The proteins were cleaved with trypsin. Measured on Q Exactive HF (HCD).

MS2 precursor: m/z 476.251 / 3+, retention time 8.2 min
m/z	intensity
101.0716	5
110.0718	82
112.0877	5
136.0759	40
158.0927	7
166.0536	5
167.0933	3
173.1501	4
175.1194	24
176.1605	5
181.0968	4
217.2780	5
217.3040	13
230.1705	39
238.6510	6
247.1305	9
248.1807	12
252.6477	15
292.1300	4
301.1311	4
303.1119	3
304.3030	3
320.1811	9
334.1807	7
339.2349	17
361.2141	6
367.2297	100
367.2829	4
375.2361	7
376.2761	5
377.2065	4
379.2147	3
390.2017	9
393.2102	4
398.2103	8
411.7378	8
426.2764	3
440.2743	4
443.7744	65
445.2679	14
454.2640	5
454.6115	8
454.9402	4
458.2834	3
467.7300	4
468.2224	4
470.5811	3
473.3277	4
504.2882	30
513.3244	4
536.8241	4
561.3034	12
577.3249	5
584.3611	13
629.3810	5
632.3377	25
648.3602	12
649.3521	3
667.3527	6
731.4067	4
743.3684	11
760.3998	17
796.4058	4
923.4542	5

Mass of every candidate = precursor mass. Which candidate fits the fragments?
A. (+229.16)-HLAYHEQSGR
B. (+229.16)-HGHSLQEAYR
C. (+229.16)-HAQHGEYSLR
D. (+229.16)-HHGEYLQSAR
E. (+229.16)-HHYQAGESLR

Answer: E
Matched b and y ions by option: 2 for A, 4 for B, 6 for C, 6 for D and 11 for E.

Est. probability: 0.95
Peak annotations:
101.07	immonium Q
110.07	immonium H
112.09	immonium R-NH3
136.08	immonium Y
158.09	y1-NH3
175.12	y1
230.17	intact tag
252.65	b2(2+)
292.13	internal YQ
301.13	internal HY
334.18	b3(2+)
339.23	a1
367.23	b1
375.24	y3
398.21	b4(2+)
470.58	precursor-NH3(3+)
504.29	b2
561.30	y5
632.34	y6
667.35	b3
743.37	y7-NH3
760.40	y7